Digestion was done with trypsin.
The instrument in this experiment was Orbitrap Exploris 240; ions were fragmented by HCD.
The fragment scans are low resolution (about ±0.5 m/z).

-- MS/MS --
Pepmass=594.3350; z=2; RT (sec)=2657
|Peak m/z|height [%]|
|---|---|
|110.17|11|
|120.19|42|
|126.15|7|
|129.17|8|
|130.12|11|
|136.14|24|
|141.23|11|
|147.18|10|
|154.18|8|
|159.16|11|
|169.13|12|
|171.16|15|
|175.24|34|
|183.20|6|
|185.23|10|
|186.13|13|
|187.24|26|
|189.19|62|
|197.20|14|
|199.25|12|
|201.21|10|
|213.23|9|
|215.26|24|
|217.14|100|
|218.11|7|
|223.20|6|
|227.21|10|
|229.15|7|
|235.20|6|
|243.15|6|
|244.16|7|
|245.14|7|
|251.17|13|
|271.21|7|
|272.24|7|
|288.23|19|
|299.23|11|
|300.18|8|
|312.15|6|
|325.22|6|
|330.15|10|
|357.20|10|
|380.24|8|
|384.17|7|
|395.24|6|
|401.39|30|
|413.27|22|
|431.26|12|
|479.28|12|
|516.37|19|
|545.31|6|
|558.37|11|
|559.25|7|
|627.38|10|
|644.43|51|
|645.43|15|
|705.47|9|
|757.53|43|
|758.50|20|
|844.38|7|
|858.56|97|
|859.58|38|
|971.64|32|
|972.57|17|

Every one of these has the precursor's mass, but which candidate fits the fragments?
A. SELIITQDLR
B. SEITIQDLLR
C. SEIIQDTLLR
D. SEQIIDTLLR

B; SEITIQDLLR. Matched ions (b and y): 6 for A, 11 for B, 7 for C and 5 for D.

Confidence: 0.99
What each peak is: y1 = 175.24, a2 = 189.19, b2 = 217.14, y2-NH3 = 271.21, y2 = 288.23, b3-H2O = 312.15, b3 = 330.15, y3 = 401.39, b4-H2O = 413.27, b4 = 431.26, y4 = 516.37, y5-NH3 = 627.38, y5 = 644.43, y5 isotope = 645.43, y6 = 757.53, y6 isotope = 758.50, y7 = 858.56, y7 isotope = 859.58, y8 = 971.64, y8 isotope = 972.57